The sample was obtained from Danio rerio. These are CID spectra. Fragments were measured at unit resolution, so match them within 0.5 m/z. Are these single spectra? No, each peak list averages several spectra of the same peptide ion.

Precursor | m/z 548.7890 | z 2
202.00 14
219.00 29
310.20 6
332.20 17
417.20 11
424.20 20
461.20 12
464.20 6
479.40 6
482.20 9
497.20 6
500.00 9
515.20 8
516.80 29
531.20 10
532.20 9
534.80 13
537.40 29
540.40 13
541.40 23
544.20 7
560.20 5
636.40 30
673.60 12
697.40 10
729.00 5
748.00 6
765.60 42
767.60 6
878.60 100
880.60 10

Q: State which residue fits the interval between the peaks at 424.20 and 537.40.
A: That is a gap of 113.20, so it matches leucine or isoleucine (L/I) (residue mass 113.08).

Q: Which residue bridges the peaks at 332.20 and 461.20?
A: Observed 129.00, residue mass 129.04, matched to glutamate (E).

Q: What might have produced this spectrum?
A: AM[+15.9949]IEVINYK, probability 99%

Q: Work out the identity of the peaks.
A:
y7	878.60
y6	765.60
y5	636.40
b2	219.00
y4	537.40
y3	424.20
b3	332.20
b6	673.60
b4	461.20
y2	310.20
b5	560.20

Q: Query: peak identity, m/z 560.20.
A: m/z 560.20 is labelled b5, which refers to the first 5 residues (AMIEV), charge 1+.

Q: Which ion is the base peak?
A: At m/z 878.60: y7, corresponding to the last 7 residues (IEVINYK), charge 1+.